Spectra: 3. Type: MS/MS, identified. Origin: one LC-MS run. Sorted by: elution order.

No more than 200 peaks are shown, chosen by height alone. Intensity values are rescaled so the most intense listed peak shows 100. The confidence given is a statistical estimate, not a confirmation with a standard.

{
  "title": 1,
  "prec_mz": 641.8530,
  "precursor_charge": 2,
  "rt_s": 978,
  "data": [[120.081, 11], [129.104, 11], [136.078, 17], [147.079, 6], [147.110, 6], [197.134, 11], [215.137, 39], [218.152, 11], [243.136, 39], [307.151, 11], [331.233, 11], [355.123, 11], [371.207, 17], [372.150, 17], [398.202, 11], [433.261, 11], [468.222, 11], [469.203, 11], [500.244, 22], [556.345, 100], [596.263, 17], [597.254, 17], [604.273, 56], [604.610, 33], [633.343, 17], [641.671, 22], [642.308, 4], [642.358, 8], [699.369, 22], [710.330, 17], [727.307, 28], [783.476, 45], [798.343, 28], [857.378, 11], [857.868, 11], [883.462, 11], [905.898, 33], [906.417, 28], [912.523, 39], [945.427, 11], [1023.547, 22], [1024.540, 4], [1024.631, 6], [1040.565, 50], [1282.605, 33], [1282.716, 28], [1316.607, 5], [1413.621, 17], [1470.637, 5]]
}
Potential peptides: {"LEQENLPQIAK": "99%"}
Residues the ladder does not order: L1-E2, N5-L6, P7-Q8, A10-K11
Interpreted peaks:
218.152  y2
331.233  y3
556.345  y5
783.476  y7
912.523  y8
1040.565  y9
243.136  b2
500.244  b4
129.104  y1-H2O
1023.547  y9-NH3
596.263  b5-H2O
597.254  b5-NH3
710.330  b6-NH3
215.137  a2
633.343  precursor-NH3 2+
1282.716  precursor

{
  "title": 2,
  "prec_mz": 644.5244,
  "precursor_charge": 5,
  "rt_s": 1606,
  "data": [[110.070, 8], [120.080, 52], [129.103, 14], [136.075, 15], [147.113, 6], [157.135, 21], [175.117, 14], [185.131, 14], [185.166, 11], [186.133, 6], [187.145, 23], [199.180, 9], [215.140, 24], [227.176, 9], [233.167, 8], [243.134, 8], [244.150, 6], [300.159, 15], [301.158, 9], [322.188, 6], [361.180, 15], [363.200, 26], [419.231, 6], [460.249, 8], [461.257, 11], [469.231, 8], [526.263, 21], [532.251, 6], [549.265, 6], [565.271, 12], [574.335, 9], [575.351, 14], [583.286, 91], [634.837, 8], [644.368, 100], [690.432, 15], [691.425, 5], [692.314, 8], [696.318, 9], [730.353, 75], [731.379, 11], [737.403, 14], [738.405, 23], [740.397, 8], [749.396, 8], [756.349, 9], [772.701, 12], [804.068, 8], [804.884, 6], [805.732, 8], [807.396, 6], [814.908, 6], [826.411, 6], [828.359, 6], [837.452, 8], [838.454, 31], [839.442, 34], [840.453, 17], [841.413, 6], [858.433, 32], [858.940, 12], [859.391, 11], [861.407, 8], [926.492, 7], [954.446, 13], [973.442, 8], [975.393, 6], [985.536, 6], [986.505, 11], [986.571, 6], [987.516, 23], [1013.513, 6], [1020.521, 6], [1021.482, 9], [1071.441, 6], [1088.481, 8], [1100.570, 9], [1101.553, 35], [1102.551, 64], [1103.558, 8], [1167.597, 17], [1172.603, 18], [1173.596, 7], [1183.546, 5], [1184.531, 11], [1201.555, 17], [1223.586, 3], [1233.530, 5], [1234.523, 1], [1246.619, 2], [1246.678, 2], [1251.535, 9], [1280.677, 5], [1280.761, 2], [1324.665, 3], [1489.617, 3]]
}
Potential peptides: {"LKAENFTVSAIHADLPQSDRDTIMNEFR": "90%"}
Residues the ladder does not order: L1-T7, S9-H12, A13-D14, S18-T22, N25-E26
Interpreted peaks:
175.117  y1
322.188  y2
565.271  y4
696.318  y5
692.314  y11 2+
756.349  y12 2+
804.884  y13 2+
861.407  y14 2+
954.446  y16 2+
772.701  y20 3+
805.732  y21 3+
749.396  b14 2+
804.068  b22 3+
740.397  b14-H2O 2+
110.070  immonium H
120.080  immonium F

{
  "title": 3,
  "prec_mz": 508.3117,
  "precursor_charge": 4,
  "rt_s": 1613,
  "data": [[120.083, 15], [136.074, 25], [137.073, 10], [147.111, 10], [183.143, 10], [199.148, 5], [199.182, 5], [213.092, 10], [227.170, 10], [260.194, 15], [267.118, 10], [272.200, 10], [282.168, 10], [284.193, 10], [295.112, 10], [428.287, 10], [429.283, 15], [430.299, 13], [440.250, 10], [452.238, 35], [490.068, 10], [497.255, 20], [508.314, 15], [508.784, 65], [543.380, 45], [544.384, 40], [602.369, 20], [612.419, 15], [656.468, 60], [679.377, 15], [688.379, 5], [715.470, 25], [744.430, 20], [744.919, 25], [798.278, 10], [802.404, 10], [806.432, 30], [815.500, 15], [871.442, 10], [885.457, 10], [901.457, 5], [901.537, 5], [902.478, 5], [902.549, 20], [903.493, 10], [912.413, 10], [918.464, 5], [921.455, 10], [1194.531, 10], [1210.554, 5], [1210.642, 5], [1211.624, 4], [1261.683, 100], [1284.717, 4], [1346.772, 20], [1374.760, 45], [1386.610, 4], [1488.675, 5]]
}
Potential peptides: {"ALRPSQRPGPSNLLIGLLK": "90%"}
Residues the ladder does not order: A1-N12, G16-L17
Interpreted peaks:
147.111  y1
260.194  y2
430.299  y4
543.380  y5
272.200  y5 2+
656.468  y6
1261.683  b12
1374.760  b13
744.430  b14 2+
602.369  y12-H2O 2+
679.377  b13-NH3 2+
284.193  LIG internal

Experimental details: The proteins had been digested by trypsin. Spectra were acquired on TripleTOF 6600+.